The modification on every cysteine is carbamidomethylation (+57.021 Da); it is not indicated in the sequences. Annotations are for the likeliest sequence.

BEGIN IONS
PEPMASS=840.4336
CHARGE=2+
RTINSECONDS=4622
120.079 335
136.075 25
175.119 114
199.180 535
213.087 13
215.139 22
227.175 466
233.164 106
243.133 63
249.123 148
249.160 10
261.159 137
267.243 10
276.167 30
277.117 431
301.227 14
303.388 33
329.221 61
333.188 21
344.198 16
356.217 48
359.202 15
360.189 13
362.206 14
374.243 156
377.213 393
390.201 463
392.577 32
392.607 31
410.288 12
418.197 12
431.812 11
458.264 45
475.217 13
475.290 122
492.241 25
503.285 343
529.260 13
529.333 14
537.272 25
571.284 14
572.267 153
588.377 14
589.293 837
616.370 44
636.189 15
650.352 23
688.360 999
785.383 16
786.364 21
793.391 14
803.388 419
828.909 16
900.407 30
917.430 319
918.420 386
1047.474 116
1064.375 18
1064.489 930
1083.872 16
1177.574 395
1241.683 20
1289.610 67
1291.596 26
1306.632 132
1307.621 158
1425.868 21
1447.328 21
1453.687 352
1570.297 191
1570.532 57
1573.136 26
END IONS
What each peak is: [(175.119, "y1"), (276.167, "y2"), (377.213, "y3"), (492.241, "y4"), (589.293, "y5"), (688.360, "y6"), (803.388, "y7"), (917.430, "y8"), (1064.489, "y9"), (1177.574, "y10"), (1306.632, "y11"), (1453.687, "y12"), (227.175, "b2"), (374.243, "b3"), (503.285, "b4"), (616.370, "b5"), (359.202, "y3-18"), (360.189, "y3-17"), (475.217, "y4-17"), (571.284, "y5-18"), (572.267, "y5-17"), (785.383, "y7-18"), (786.364, "y7-17"), (900.407, "y8-17"), (1047.474, "y9-17"), (199.180, "a2"), (475.290, "a4"), (588.377, "a5"), (213.087, "int. PD"), (215.139, "int. EL-28"), (233.164, "int. IF-28"), (243.133, "int. EL"), (249.123, "int. FE-28"), (261.159, "int. IF"), (277.117, "int. FE"), (390.201, "int. IFE"), (537.272, "int. FELF"), (120.079, "imm(F)")]
Top candidate: IIFELFNDVPDTTR
Confidence in the match: 0.99
Calculated monoisotopic mass: 1678.8566 Da
Explained intensity: 85%
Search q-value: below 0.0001
From protein: Peptidyl-prolyl cis-trans isomerase (Q26565)
Location: 19-32
Precursor neutral mass: 1678.853 Da
Order taken from the database: none

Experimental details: Sample: Schistosoma mansoni. Experimental condition: material: esophageal fragment of adult worm; time: adult, 45 days after mouse infection. The digest was prepared with trypsin. Run on Q Exactive HF.